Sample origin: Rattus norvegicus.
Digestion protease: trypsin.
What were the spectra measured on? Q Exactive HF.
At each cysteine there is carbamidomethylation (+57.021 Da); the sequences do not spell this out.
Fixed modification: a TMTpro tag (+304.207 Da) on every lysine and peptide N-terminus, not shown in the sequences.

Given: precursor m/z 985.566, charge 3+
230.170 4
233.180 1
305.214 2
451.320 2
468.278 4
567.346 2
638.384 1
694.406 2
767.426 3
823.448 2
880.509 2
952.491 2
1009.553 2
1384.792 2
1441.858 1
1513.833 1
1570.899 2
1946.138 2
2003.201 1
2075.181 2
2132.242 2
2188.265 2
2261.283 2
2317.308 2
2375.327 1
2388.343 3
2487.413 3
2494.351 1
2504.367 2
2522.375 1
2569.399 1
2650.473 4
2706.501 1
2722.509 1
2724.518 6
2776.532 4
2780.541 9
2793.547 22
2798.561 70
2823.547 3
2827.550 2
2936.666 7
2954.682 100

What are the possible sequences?
YVAEIEKEKEENEK [confident]

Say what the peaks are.
305.214 -> cleaved tag; 451.320 -> y1; 468.278 -> b1; 567.346 -> b2; 638.384 -> b3; 694.406 -> y3; 767.426 -> b4; 823.448 -> y4; 880.509 -> b5; 952.491 -> y5; 1009.553 -> b6; 1384.792 -> y6; 1441.858 -> b7; 1513.833 -> y7; 1570.899 -> b8; 1946.138 -> y8; 2003.201 -> b9; 2075.181 -> y9; 2132.242 -> b10; 2188.265 -> y10; 2261.283 -> b11; 2317.308 -> y11; 2375.327 -> b12; 2388.343 -> y12; 2487.413 -> y13; 2504.367 -> b13; 2954.682 -> p